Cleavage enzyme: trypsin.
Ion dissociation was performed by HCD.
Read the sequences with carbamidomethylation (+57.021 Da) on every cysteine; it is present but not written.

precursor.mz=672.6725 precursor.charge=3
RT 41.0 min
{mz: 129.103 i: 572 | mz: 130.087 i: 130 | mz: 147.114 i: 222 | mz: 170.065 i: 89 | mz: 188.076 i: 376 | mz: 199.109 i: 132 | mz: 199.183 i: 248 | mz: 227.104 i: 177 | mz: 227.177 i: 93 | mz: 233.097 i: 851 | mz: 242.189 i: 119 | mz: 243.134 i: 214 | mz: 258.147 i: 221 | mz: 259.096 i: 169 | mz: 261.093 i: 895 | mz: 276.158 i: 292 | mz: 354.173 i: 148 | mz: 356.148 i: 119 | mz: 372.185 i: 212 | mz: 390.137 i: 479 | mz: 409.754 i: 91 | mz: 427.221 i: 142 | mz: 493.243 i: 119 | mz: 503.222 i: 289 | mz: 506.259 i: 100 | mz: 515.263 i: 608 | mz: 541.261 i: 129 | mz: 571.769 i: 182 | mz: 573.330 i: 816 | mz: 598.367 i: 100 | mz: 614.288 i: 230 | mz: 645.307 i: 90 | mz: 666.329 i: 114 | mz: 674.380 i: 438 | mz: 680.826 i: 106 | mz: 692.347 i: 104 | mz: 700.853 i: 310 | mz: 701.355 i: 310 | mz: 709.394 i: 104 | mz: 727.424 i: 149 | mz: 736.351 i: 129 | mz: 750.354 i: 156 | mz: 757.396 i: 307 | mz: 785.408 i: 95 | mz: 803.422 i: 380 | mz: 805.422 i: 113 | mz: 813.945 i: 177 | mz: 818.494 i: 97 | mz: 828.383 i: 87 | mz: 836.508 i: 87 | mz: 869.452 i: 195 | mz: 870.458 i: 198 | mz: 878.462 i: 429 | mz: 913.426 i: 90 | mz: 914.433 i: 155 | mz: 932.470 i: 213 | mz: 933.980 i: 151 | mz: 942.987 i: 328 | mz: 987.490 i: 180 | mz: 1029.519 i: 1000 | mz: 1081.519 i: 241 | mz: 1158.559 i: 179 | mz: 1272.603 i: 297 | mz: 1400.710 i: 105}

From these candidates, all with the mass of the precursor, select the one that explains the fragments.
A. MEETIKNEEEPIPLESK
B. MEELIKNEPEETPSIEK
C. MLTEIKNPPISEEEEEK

Answer: B, MEELIKNEPEETPSIEK.

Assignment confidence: 99%
Fragment annotation:
y1-H2O	129.103
y1-NH3	130.087
y1	147.114
internal TP	199.109
internal LI-CO	199.183
internal EP	227.104
internal LI	227.177
a2	233.097
internal IK	242.189
internal EL	243.134
y2-H2O	258.147
internal EE	259.096
b2	261.093
y2	276.158
internal EPE	356.148
b3	390.137
internal PSIE	427.221
b4	503.222
y9-H2O 2+	506.259
y9 2+	515.263
y5	573.330
y6	674.380
y12-NH3 2+	692.347
y12 2+	700.853
y12 2+ isotope	701.355
y13 2+	757.396
y7-H2O	785.408
y7	803.422
y14-NH3 2+	805.422
y14 2+	813.945
y15-H2O 2+	869.452
y15 2+	878.462
y8	932.470
y16-H2O 2+	933.980
y16 2+	942.987
b8	987.490
y9	1029.519
y10	1158.559
y11	1272.603
y12	1400.710